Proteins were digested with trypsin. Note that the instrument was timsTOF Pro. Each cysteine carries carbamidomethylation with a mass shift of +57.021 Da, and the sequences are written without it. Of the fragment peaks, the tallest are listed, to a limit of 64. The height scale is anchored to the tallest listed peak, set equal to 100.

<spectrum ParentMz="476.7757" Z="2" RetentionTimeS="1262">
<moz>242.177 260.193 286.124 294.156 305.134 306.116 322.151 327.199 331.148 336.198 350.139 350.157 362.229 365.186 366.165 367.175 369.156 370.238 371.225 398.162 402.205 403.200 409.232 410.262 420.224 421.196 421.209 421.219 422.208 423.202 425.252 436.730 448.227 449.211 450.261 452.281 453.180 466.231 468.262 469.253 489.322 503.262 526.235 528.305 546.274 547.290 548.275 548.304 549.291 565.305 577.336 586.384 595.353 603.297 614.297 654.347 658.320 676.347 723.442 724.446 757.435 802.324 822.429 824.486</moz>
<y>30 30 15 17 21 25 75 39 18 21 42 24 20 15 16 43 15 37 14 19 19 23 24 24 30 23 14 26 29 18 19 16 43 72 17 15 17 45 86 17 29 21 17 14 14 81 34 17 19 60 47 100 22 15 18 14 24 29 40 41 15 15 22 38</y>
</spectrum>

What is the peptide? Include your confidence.
QTHVVQLK 99%

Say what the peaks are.
y2 (260.193), y5 (586.384), y6 (723.442), y6++ (362.229), y7 (824.486), b4 (466.231), b5 (565.305), y3-H2O (370.238), y3-NH3 (371.225), b3-NH3 (350.139), b4-H2O (448.227), b4-NH3 (449.211), b5-H2O (547.290), b5-NH3 (548.275), precursor-NH3++ (468.262), internal-VVQ (327.199), internal-HVV (336.198)

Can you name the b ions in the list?
b4 and b5.

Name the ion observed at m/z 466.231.
m/z: 466.231 | Ion: b4 | Description: the first 4 residues (QTHV), charge 1+